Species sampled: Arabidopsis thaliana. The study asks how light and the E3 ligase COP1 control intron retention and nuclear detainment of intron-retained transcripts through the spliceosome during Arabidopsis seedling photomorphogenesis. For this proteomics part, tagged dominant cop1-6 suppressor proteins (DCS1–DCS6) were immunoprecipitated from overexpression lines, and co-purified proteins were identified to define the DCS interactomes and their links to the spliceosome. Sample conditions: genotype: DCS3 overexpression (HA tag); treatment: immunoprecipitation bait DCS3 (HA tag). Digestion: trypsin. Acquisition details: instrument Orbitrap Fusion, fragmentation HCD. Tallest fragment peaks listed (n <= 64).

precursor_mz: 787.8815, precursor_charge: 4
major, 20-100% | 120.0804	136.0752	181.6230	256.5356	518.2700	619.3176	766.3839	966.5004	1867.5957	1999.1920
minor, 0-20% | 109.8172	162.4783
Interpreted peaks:
518.2700: y5
619.3176: y6 +T
766.3839: y7 +F
966.5004: y9 +SI
120.0804: Imm-F
136.0752: Imm-Y
What it could be:
#1 AATESFTDYREDIGEILGDVSIFTASGQR 0.60